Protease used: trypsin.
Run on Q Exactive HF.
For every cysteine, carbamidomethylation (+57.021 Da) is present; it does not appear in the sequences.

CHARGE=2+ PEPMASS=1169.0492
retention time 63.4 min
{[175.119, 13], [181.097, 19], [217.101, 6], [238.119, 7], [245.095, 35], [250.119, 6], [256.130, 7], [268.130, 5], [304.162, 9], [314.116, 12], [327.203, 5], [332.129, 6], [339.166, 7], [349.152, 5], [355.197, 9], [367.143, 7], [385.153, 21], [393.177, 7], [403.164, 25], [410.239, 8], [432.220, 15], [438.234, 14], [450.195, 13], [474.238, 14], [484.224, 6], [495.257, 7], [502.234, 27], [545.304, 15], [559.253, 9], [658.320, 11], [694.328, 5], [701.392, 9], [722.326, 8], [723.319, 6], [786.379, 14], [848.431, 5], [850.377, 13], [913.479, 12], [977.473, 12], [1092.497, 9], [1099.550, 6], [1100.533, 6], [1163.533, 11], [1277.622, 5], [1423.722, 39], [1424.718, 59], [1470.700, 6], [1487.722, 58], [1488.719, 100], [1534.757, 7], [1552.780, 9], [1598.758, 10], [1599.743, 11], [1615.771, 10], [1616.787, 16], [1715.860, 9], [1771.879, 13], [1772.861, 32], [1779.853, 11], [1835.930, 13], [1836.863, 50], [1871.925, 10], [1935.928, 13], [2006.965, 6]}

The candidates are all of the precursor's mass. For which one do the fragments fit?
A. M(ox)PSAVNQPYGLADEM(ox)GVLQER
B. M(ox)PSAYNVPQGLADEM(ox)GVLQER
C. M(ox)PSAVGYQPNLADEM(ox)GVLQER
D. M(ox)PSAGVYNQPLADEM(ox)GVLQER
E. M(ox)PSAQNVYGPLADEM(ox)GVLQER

C fits best.

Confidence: high, 99%
Ions assigned: 175.119 = y1; 304.162 = y2; 432.220 = y3; 545.304 = y4; 701.392 = y6; 848.431 = y7; 977.473 = y8; 1092.497 = y9; 1163.533 = y10; 1487.722 = y13; 1615.771 = y14; 245.095 = b2; 332.129 = b3; 403.164 = b4; 502.234 = b5; 559.253 = b6; 722.326 = b7; 850.377 = b8; 913.479 = y8-CH4SO; 1423.722 = y13-CH4SO; 1470.700 = y13-NH3; 1598.758 = y14-NH3; 181.097 = b2-CH4SO; 268.130 = b3-CH4SO; 314.116 = b3-H2O; 339.166 = b4-CH4SO; 385.153 = b4-H2O; 438.234 = b5-CH4SO; 484.224 = b5-H2O; 495.257 = b6-CH4SO; 658.320 = b7-CH4SO; 786.379 = b8-CH4SO; 217.101 = a2; 474.238 = a5; 694.328 = a7; 238.119 = PSA-H2O internal; 256.130 = PSA internal; 349.152 = GYQ internal; 355.197 = PSAV internal; 1424.718 = y13-CH4SO isotope; 1488.719 = y13 isotope; 1616.787 = y14 isotope